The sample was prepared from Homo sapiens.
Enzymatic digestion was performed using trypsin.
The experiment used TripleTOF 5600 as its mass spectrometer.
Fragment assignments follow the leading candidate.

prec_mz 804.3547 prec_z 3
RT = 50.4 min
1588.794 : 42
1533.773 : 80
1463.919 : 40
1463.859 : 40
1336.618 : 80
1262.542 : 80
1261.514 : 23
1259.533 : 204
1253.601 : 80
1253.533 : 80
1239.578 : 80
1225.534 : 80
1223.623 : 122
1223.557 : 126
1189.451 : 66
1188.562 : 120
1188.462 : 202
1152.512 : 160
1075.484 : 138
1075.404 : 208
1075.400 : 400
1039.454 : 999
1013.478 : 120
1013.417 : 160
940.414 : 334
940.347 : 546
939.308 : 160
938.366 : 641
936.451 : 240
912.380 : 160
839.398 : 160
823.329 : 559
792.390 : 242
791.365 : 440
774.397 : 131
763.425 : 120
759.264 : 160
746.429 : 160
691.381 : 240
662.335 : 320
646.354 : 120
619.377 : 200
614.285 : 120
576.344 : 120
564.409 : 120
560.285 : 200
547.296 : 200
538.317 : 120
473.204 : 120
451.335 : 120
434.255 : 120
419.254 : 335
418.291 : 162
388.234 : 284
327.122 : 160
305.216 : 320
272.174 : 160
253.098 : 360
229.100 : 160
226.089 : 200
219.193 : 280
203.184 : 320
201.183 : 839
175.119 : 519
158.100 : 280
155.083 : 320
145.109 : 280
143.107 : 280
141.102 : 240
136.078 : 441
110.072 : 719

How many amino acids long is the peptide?
Residue count: 18.

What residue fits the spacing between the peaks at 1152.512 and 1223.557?
That is a gap of 71.045, so it matches alanine (A) (residue mass 71.037).

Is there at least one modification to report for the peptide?
Yes, it is modified: an iTRAQ 8-plex tag on the N-terminus, methylthio (MMTS) blocking on C5 and methylthio (MMTS) blocking on C12.

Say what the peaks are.
175.12 -> y1 +R, 388.23 -> y3 +VN, 560.29 -> y5 +GD, 823.33 -> y7 +C[+45.9877]N, 1075.40 -> y9 +HD, 1259.53 -> y11 +AL, 419.25 -> b1 +[+304.2054]-N, 662.34 -> b3 +QD, 1039.45 -> b6 +EC[+45.9877]V, 1152.51 -> b7 +I, 1223.56 -> b8 +A, 110.07 -> imm. H

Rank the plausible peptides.
[+304.2054]-NQDEC[+45.9877]VIALHDC[+45.9877]NGDVNR
Confidence in the match: 99%
Could also be: none found

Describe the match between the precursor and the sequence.
Calculation gives m/z 804.3553, hence an error of -0.7 ppm.

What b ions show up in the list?
b1, b3, b6, b7 and b8.